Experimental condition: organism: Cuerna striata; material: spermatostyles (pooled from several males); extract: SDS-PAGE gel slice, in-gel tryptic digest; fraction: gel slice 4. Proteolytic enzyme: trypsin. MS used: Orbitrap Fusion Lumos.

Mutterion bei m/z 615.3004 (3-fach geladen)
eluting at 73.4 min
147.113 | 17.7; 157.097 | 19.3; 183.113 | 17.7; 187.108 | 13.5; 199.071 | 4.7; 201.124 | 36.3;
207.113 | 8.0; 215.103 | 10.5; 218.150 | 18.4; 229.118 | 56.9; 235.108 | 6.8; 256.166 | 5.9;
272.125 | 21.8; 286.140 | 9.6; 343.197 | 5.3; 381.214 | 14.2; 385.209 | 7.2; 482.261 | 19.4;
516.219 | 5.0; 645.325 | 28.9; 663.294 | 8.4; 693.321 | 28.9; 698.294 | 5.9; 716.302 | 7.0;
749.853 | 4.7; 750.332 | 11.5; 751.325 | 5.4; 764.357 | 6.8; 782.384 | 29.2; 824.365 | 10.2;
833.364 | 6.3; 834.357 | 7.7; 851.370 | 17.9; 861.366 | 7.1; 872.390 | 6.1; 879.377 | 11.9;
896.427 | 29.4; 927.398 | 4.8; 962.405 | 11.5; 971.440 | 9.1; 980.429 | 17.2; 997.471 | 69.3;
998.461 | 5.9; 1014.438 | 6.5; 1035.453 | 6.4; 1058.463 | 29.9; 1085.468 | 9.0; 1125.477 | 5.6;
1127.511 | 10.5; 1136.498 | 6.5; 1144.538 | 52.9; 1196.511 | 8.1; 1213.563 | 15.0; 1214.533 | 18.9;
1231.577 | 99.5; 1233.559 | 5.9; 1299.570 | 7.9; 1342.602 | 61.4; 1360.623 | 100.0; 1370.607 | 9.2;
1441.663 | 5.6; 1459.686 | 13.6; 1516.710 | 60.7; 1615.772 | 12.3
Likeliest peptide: none found
Observed mass: 1842.879 Da